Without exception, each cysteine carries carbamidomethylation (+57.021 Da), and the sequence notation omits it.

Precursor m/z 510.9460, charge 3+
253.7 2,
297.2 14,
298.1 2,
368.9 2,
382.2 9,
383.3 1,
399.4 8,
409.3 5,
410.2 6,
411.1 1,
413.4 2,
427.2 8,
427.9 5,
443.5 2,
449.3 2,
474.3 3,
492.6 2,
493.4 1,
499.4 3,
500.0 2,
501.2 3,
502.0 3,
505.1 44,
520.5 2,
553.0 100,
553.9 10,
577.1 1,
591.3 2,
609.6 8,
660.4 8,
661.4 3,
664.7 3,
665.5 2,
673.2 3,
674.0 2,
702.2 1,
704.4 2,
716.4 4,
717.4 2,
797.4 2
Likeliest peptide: QGQIPPLHWLWR
Reliability: 0.99
Mods: none
Calculated mass: 1529.8256 Da
Mass error: -6.1 ppm
Cleavages seen: 5 of 11
Protein match: Pyruvate dehydrogenase E1 component subunit alpha (CHLRE_07g337650v5, A0A2K3DKC3)
Protein positions: 355-366
Taxon: Chlamydomonas reinhardtii
Observed mass: 1529.816 Da
Residues whose order the peaks leave open: Q1-Q3, P5-L7, L10-R12
Peak labels:
253.7 2 ?,
297.2 14 b3-NH3,
298.1 2 ?,
368.9 2 ?,
382.2 9 ?,
383.3 1 ?,
399.4 8 y5++,
409.3 5 b4-H2O,
410.2 6 b4-NH3,
411.1 1 b4-NH3 iso1,
413.4 2 ?,
427.2 8 b4,
427.9 5 ?,
443.5 2 ?,
449.3 2 ?,
474.3 3 y3,
492.6 2 ?,
493.4 1 ?,
499.4 3 ?,
500.0 2 ?,
501.2 3 ?,
502.0 3 ?,
505.1 44 parent-H2O+++,
520.5 2 ?,
553.0 100 y8++,
553.9 10 ?,
577.1 1 ?,
591.3 2 ?,
609.6 8 y9++,
660.4 8 y4,
661.4 3 y4 iso1,
664.7 3 ?,
665.5 2 ?,
673.2 3 ?,
674.0 2 ?,
702.2 1 ?,
704.4 2 ?,
716.4 4 b7-H2O,
717.4 2 b7-H2O iso1,
797.4 2 ?

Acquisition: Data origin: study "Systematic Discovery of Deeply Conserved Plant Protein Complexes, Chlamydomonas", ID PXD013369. Sample species: Chlamydomonas reinhardtii. The sample: run type: fraction series; strain: UTEX 2337 (cell wall-less); material: whole cells; extract: nuclear extract (CelLytic PN kit); method: size exclusion fractionation (BioSep-SEC-s4000), Orbitrap Fusion; fraction: 34. Cleavage enzyme: trypsin. Expect fragment mass errors of up to 0.5 m/z.